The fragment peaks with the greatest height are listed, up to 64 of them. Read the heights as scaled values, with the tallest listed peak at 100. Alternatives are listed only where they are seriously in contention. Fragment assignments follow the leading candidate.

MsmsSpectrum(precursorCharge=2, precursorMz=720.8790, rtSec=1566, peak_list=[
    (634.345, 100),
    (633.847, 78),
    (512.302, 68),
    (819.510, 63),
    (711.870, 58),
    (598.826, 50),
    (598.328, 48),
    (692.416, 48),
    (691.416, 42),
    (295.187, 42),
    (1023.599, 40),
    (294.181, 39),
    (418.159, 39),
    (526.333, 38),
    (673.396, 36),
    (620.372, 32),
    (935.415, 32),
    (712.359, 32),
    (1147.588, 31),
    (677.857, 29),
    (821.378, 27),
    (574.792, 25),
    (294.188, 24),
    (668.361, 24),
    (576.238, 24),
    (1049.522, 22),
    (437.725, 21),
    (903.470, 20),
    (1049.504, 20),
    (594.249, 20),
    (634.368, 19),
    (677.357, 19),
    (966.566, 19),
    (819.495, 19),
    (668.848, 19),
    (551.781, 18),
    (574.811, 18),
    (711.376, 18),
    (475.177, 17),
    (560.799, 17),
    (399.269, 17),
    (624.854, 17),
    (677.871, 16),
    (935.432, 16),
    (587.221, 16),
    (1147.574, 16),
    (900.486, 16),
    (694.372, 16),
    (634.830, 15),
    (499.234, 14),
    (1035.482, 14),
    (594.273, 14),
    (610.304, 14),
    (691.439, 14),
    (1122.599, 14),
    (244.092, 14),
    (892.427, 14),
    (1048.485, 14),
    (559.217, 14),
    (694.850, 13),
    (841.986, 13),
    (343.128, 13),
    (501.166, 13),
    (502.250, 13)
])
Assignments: y2 +FK (294.181), y5 +NLV (620.372), y6 +A (691.416), y7 +K (819.510), y8 +F (966.566), y9 +G (1023.599), y9^2 (512.302), y11^2 +GD (598.328), y12^2 +A (633.847), y13^2 +S (677.357), b5 (418.159), b6 +G (475.177), b9 +FKA (821.378), b10 +N (935.415), b12 +LV (1147.574), y13-H2O^2 (668.361), y13-NH3^2 (668.848), precursor-H2O^2 (711.870), precursor-NH3^2 (712.359), int AGD (244.092), y11^2 iso1 (598.826), y12^2 iso1 (634.345), y13^2 iso1 (677.857)
Sequences that fit: {"SSAGDGFKANLVFK": "almost certain, 99%"}
Mods: none
Molecular formula: C65H101N17O20
Precursor mass error: +1.8 ppm
Bonds covered: 10 of 13
Protein match: Sterol carrier protein 2 (Scp2, P32020)
Species: Mus musculus
Observed mass: 1439.743 Da
Order not fixed by the main ion series: G4-D5, L11-V12, F13-K14

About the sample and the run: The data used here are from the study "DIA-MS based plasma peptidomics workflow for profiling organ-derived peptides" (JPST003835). The sample derives from Mus musculus. The sample: material: liver; extract: endogenous peptide extract. Digestion: none; peptides measured without protease treatment. Acquisition instrument: timsTOF HT.